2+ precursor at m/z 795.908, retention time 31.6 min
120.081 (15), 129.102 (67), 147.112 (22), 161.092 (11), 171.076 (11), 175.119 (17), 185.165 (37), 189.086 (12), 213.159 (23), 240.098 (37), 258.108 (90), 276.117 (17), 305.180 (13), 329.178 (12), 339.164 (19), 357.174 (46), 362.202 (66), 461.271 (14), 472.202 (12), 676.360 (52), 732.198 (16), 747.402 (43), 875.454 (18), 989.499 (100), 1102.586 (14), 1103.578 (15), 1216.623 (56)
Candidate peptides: {"STSVNLNQASGAVGSAK": "99%"}
Modifications: none; Molecular formula: C64H111N21O26; Protein match: HEAT repeat-containing protein 5B (HEATR5B, Q9P2D3); Residues: 1562-1578; Taxon: Homo sapiens
Assignments:
* 129.102 = y(1)-H2O
* 147.112 = y(1)
* 161.092 = a(2)
* 171.076 = b(2)-H2O
* 189.086 = b(2)
* 258.108 = b(3)-H2O
* 276.117 = b(3)
* 305.180 = y(3)
* 357.174 = b(4)-H2O
* 362.202 = y(4)
* 461.271 = y(5)
* 472.202 = b(5)-NH3
* 676.360 = y(8)
* 747.402 = y(9)
* 875.454 = y(10)
* 989.499 = y(11)
* 1102.586 = y(12)
* 1216.623 = y(13)

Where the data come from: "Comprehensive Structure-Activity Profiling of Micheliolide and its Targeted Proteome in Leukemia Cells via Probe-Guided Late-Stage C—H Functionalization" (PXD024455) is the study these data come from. The sample was prepared from Homo sapiens. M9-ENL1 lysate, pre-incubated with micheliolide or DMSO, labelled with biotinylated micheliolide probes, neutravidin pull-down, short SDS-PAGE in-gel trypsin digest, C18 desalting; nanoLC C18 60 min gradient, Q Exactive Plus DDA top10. The sample was digested using trypsin. Instrument used: Q Exactive Plus. Fragmentation used: HCD.